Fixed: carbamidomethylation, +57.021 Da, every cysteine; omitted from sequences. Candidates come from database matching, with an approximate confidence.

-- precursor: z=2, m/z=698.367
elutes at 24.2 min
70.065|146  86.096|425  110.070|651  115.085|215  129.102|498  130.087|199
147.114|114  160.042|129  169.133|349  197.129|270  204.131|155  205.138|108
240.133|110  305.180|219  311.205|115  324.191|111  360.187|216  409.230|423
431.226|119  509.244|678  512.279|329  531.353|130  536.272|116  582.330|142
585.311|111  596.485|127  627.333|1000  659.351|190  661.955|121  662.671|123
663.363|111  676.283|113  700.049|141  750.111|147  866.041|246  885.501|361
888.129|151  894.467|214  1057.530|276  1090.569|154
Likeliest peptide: AAPVYLWWPHR
Confidence in the match: 0.99
Other candidates: -
Modifications: none; Backbone bonds with an ion: 5 of 10; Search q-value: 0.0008
Peak annotations: y3 (409.230), y6 (894.467), y7 (1057.530), y9^2 (627.333), b3 (240.133), a2 (115.085), internal PVY (360.187), internal APVY (431.226), internal PVYLW (659.351), imm(P) (70.065), imm(L/I) (86.096), imm(H) (110.070)

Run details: Sample organism: Equus caballus. Sample details: material: spermatozoa; method: reversed-phase UHPLC, positive ESI, Q-TOF, auto MS/MS, label-free. The enzyme used for digestion was trypsin. These are CID spectra.